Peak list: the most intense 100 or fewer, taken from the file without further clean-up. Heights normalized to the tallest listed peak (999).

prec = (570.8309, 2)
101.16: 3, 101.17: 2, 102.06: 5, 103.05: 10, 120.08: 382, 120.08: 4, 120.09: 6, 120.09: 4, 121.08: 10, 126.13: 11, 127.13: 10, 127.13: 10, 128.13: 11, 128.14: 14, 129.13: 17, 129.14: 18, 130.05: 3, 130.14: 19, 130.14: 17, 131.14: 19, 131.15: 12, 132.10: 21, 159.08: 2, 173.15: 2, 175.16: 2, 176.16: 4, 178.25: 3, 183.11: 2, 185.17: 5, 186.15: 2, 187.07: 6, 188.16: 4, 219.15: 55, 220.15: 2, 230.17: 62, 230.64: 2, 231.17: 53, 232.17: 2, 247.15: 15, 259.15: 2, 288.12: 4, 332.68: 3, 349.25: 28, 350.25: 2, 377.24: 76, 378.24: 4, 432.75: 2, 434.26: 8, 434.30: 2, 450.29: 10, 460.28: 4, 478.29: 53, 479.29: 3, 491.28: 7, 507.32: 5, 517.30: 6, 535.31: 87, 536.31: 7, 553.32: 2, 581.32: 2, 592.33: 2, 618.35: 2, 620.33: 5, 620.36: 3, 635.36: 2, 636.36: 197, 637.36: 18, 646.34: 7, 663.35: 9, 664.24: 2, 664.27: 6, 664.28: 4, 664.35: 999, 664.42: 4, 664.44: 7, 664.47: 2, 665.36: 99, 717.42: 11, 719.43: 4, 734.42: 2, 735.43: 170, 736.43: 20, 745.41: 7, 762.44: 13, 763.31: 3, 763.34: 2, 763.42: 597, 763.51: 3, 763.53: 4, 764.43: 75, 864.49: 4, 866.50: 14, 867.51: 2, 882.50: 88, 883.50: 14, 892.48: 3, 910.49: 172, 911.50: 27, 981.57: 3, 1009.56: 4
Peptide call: [TMT6plex]-FTGEVFVL
Match confidence: 99%
Lower-ranked matches: none in contention
Modified residues: a TMT 6/10/11-plex tag on the N-terminus
Calculated mass: 1139.6430 Da
Intensity explained: 92%
Cleavages seen: 7 of 7
Protein: Elongation factor Tu (tuf, B8G1W4)
Peptide ends: one end was not made by the enzyme
Matched peaks:
664.35  b(4)
763.42  b(5)
120.08  Imm-F
636.36  a(4)
910.49  b(6)
735.43  a(5)
882.50  a(6)
535.31  b(3)
377.24  b(1)
764.43  b(5)+i
230.17  whole tag
219.15  internal VF-CO
478.29  b(2)
231.17  y(2)
349.25  a(1)
911.50  b(6)+i
132.10  y(1)
736.43  a(5)+i
130.14  reporter
131.14  reporter
129.14  reporter
637.36  a(4)+i
130.14  reporter
129.13  reporter
247.15  internal VF
128.14  reporter
883.50  a(6)+i
131.15  reporter
126.13  reporter
128.13  reporter
450.29  a(2)
127.13  reporter
127.13  reporter
646.34  b(4)-H2O
745.41  b(5)-H2O
536.31  b(3)+i
187.07  internal GE
517.30  b(3)-H2O
507.32  a(3)
102.06  Imm-E
460.28  b(2)-H2O
1009.56  b(7)
288.12  internal TGE
378.24  b(1)+i
479.29  b(2)+i
981.57  a(7)
892.48  b(6)-H2O
220.15  internal VF-CO+i
232.17  y(2)+i
159.08  internal TG
350.25  a(1)+i

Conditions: Sample origin: Desulfitobacterium hafniense DCB-2. Digest: trypsin. Acquisition details: instrument Orbitrap Fusion Lumos, fragmentation HCD.